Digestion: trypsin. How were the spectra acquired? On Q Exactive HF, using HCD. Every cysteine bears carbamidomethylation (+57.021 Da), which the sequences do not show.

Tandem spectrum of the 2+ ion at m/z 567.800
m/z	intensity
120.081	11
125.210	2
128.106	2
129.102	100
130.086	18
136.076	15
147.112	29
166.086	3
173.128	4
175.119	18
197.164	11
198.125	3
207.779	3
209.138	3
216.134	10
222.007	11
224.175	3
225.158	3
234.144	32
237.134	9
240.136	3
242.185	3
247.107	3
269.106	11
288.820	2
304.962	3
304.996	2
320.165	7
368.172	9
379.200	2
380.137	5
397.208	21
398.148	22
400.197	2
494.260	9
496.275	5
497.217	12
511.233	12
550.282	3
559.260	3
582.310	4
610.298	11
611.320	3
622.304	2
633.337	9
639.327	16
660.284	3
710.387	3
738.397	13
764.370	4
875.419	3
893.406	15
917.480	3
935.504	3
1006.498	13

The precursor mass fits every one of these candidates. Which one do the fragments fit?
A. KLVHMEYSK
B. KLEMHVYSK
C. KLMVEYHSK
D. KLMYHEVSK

Chosen: B (KLEMHVYSK).

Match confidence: 99%
Peak identities:
y1: 147.112
y2: 234.144
y3: 397.208
y4: 496.275
y5: 633.337
y6: 764.370
y7: 893.406
y8: 1006.498
b2: 242.185
b5: 639.327
b5^2: 320.165
b6: 738.397
y1-18: 129.102
y1-17: 130.086
y2-18: 216.134
y3-18: 379.200
y7-18: 875.419
b2-18: 224.175
b2-17: 225.158
b5-17: 622.304
HV-28 internal: 209.138
HV internal: 237.134
MH internal: 269.106
MHV internal: 368.172
EMH-18 internal: 380.137
EMH internal: 398.148
HVY internal: 400.197
EMHV internal: 497.217
LEMH internal: 511.233
Y immonium: 136.076